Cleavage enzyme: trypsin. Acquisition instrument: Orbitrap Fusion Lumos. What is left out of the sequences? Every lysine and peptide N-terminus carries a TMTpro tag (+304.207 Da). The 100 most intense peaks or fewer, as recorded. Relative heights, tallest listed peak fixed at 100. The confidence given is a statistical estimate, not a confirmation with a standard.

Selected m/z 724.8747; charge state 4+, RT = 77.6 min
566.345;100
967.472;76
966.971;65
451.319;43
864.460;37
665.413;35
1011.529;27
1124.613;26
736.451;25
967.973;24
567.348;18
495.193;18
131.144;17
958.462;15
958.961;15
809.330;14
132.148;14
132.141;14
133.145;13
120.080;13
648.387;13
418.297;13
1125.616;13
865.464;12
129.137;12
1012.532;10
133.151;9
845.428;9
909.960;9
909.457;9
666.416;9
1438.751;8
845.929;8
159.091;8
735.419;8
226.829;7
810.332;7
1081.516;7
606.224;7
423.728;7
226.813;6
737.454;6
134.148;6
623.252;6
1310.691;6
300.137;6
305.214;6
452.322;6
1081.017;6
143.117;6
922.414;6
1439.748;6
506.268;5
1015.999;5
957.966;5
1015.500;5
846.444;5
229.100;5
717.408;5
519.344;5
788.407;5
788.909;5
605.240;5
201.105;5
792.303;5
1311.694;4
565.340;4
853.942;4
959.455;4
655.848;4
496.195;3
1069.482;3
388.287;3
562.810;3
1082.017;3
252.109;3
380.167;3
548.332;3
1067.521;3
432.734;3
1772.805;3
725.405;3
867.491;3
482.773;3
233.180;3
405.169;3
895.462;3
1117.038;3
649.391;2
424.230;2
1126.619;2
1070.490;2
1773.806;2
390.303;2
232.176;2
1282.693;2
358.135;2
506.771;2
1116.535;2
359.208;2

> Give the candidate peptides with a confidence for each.
ITESEFLWQHNQDPMAVDK
Certainty: 0.99
Competing matches: -

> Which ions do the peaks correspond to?
- 566.345: y2
- 967.472: b13^2+ iso1
- 966.971: b13^2+
- 451.319: y1
- 864.460: b5
- 665.413: y3
- 1011.529: b6
- 1124.613: b7
- 736.451: y4
- 967.973: b13^2+ iso2
- 567.348: y2 iso1
- 495.193: int(HNQD)
- 131.144: tag reporter
- 958.462: b13-17^2+
- 958.961: b13-17^2+ iso1
- 132.148: tag reporter
- 132.141: tag reporter
- 133.145: tag reporter
- 120.080: immonium F
- 648.387: b3
- 418.297: b1
- 1125.616: b7 iso1
- 865.464: b5 iso1
- 129.137: tag reporter
- 1012.532: b6 iso1
- 133.151: tag reporter
- 845.428: b11^2+
- 909.960: b12^2+ iso1
- 909.457: b12^2+
- 666.416: y3 iso1
- 1438.751: b9
- 845.929: b11^2+ iso1
- 159.091: immonium W
- 735.419: b4
- 1081.516: b15^2+ iso1
- 737.454: y4 iso1
- 134.148: tag reporter
- 1310.691: b8
- 300.137: int(PMA)
- 305.214: cleaved tag
- 452.322: y1 iso1
- 1081.017: b15^2+
- 1439.748: b9 iso1
- 1015.999: b14^2+ iso1
- 957.966: b13-18^2+
- 1015.500: b14^2+
- 846.444: b5-18
- 229.100: int(PM)
- 717.408: b4-18
- 519.344: b2
- 788.407: b10^2+
- 788.909: b10^2+ iso1
- 201.105: int(PM-28)
- 1311.694: b8 iso1
- 959.455: b13-17^2+ iso2
- 496.195: int(HNQD) iso1
- 1082.017: b15^2+ iso2
- 252.109: int(HN)
- 380.167: int(QHN)
- 548.332: y2-18
- 867.491: y5
- 482.773: y6^2+
- 1117.038: b16^2+ iso1
- 649.391: b3 iso1
- 1126.619: b7 iso2
- 390.303: a1
- 1282.693: a8
- 358.135: int(NQD)
- 1116.535: b16^2+

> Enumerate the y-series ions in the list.
y1, y2, y3, y4, y5 and y6.

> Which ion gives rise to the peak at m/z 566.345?
The signal at m/z 566.345 corresponds to y2, namely the last 2 residues (DK), charge 1+.

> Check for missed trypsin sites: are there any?
Count: 0.

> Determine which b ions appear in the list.
b1, b2, b3, b4, b5, b6, b7, b8, b9, b10, b11, b12, b13, b14, b15 and b16.